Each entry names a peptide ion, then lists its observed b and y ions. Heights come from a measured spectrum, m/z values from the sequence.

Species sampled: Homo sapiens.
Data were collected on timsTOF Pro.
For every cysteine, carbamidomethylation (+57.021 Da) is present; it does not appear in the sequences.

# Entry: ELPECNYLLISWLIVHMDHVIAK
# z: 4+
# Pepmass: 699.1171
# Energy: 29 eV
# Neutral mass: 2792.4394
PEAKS
743.30	58 = b6
774.92	80 = y13^2+
831.46	99 = y14^2+
888.01	100 = y15^2+
950.49	42 = y8
1019.45	54 = b8
1049.56	50 = y9
//

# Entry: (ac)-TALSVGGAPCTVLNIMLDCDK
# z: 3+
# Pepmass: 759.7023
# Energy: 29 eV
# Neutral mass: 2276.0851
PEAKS
447.71	100 = y7^2+
628.33	73 = b7
661.33	5 = y11^2+
781.32	62 = y6
882.41	47 = y16^2+
894.41	58 = y7
975.46	57 = y18^2+
1057.50	10 = b11
//

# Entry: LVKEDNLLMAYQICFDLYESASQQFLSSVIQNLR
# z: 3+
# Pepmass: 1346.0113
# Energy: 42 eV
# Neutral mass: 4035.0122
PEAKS
402.25	100 = y3
530.30	57 = y4
643.39	74 = y5
742.46	56 = y6
760.41	64 = y13^2+
829.49	55 = y7
839.45	70 = y15^2+
903.97	79 = y16^2+
916.52	53 = y8
925.54	42 = b8
977.48	48 = b16^2+
1029.61	15 = y9
1042.04	58 = y18^2+
1056.58	73 = b9
1115.55	82 = b18^2+
1127.61	20 = b10
1253.11	60 = y21^2+
1290.68	41 = b11
1519.82	24 = y13
1612.79	50 = y27^2+
//

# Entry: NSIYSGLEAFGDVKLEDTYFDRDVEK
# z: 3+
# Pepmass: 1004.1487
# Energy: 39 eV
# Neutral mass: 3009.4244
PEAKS
202.08	61 = b2
315.17	54 = b3
478.23	76 = b4
565.26	88 = b5
586.78	100 = y9^2+
646.35	54 = y5
735.37	53 = b7
761.38	49 = y6
864.41	96 = b8
935.45	34 = b9
964.97	67 = y16^2+
1038.50	72 = y17^2+
1071.51	49 = y8
1138.54	87 = y19^2+
1172.56	52 = y9
1223.59	40 = y21^2+
1267.11	28 = y22^2+
1287.59	58 = y10
1405.18	45 = y24^2+
//